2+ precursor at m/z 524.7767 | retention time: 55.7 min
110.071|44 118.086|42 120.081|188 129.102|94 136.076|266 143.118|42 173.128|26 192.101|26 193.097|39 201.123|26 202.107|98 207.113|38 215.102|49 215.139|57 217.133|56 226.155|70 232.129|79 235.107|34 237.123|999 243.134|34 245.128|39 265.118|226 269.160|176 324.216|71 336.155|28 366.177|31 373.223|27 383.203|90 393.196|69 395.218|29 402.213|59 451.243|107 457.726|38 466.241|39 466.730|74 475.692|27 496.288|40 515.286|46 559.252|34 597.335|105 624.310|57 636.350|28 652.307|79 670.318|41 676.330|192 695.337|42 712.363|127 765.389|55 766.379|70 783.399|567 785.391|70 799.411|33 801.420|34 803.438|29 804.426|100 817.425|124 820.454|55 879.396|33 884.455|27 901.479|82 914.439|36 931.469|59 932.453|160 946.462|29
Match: FPKPPSYNV
Confidence in the match: 0.99
Modifications: none
Chemical formula: C51H73N11O13
Precursor error: -0.1 ppm
Share of listed intensity explained: 28%
Bonds covered: 5 of 8
Annotated peaks: 118.086 = y1 | 120.081 = immonium F | 136.076 = immonium Y | 215.102 = y2-17 | 217.133 = a2 | 232.129 = y2 | 245.128 = b2 | 373.223 = b3 | 451.243 = y8^2 | 457.726 = b8-17^2 | 466.241 = b8^2 | 559.252 = internal-PPSYN | 636.350 = b6-18 | 676.330 = y6 | 799.411 = b7-18 | 804.426 = y7 | 817.425 = b7 | 884.455 = y8-17 | 901.479 = y8 | 914.439 = b8-17 | 931.469 = b8
Apparently also in the isolation window: TYADTLNHL (2+, m/z 524.26): 265.118 = b2 | 269.160 = y2 | 336.155 = b3 | 383.203 = y3 | 496.288 = y4 | 597.335 = y5 | 712.363 = y6 | 783.399 = y7 | 946.462 = y8

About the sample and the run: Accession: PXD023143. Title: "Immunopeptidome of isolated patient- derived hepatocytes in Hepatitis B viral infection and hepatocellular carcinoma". Origin (species): Homo sapiens. Recorded for this sample: extract: HLA-I bound peptides (immunoprecipitation). No protease was added before measurement. Instrument = Orbitrap Fusion Lumos; fragmentation = HCD.